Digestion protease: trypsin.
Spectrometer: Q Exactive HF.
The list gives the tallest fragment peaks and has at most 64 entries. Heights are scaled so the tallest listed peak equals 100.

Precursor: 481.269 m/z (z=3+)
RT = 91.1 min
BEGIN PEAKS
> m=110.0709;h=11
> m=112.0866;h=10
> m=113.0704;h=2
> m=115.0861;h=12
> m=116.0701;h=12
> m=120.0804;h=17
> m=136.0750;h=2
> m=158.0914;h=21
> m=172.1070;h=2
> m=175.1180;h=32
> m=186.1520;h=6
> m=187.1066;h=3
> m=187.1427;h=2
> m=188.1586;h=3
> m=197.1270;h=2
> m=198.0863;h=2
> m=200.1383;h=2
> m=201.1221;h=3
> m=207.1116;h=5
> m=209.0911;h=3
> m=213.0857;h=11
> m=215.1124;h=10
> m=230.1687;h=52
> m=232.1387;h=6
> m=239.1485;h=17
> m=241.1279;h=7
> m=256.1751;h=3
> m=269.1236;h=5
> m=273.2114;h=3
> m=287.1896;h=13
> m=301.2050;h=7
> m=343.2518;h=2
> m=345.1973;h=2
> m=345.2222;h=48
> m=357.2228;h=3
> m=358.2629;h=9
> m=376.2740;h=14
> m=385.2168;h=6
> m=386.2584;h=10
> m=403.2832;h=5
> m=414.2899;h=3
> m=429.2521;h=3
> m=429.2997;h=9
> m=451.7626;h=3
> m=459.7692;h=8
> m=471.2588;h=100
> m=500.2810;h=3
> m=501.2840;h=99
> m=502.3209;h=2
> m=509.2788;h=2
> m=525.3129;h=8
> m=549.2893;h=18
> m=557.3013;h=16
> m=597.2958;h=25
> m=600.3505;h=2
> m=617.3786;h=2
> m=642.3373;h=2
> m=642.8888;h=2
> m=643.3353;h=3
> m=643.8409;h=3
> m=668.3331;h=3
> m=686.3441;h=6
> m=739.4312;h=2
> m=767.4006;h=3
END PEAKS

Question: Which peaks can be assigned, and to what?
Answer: 175.1180 y1 +R | 232.1387 y2 +G | 345.2222 y3 +I | 557.3013 y5 +PD | 686.3441 y6 +E | 471.2588 y8^2 +VR | 287.1896 b1 +(tmt)-G | 386.2584 b2 +V | 501.2840 b3 +D | 600.3505 b4 +V | 549.2893 b8^2 | 158.0914 y1-17 | 215.1124 y2-17 | 668.3331 y6-18 | 739.4312 b5-17 | 358.2629 a2 | 213.0857 PD internal | 256.1751 VR internal | 385.2168 VRE internal | 112.0866 imm(R-17) | 230.1687 intact tag

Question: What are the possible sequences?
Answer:
  (tmt)-GVDVREPDIGR - 0.99

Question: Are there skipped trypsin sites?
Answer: 1: after R5.

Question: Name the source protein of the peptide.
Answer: C-type mannose receptor 2 (Mrc2, Q64449, Mus musculus), residues 812 to 822; it is shared, with other genes numbering 1.

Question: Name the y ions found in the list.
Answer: y1, y2, y3, y5, y6 and y8.